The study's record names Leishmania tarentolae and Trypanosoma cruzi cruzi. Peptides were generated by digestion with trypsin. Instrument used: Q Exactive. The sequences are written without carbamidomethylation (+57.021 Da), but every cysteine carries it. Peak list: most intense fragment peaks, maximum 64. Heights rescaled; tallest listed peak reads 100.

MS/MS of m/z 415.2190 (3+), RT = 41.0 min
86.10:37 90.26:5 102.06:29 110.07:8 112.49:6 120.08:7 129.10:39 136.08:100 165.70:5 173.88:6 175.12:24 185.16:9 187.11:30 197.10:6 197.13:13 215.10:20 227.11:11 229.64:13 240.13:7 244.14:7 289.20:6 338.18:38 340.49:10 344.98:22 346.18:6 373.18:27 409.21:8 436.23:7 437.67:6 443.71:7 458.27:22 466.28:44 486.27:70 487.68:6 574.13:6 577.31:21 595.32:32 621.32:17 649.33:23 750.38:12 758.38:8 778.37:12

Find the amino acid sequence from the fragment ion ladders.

With m/z 415.2190 and charge 3+, the precursor has a neutral mass of 1242.635 Da.

The y ions, taken from the C-terminus, build up from water plus a proton (19.018):
y1 175.12: +156.10 = R
y2 338.18: +163.06 = Y
y3 466.28: +128.10 = K
y4 595.32: +129.04 = E
y5 758.38: +163.06 = Y
Delta (MH+ - last y): 485.26 = a gap (residues unknown)

The b series goes from the N-terminus, and its starting value is a proton (1.007):
b2 244.14: +243.13 = a gap consistent with D + K, or R + S
b3 373.18: +129.04 = E
b4 486.27: +113.09 = L/I
b5 649.33: +163.06 = Y
b6 778.37: +129.04 = E
What remains between the final b ion and the whole peptide (MH+, less water)? 447.26 = a gap (residues unknown)

Putting the steps together: (243.13 Da)ELYEKYR. This is not a full sequence. L stands for leucine or isoleucine, which have the same mass.

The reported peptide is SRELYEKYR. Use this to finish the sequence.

SR accounts for the 243.13 gap (calc. 243.133).
Calculated mass 1242.636 Da; observed 1242.635 Da.

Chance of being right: 0.99
Annotation: [(86.10, "immonium L/I"), (102.06, "immonium E"), (136.08, "immonium Y"), (175.12, "y_1"), (227.11, "b_2-NH3"), (244.14, "b_2"), (338.18, "y_2"), (373.18, "b_3"), (409.21, "p-H2O³⁺"), (436.23, "y_6²⁺"), (458.27, "a_4"), (466.28, "y_3"), (486.27, "b_4"), (577.31, "y_4-H2O"), (595.32, "y_4"), (649.33, "b_5"), (750.38, "a_6"), (758.38, "y_5"), (778.37, "b_6")]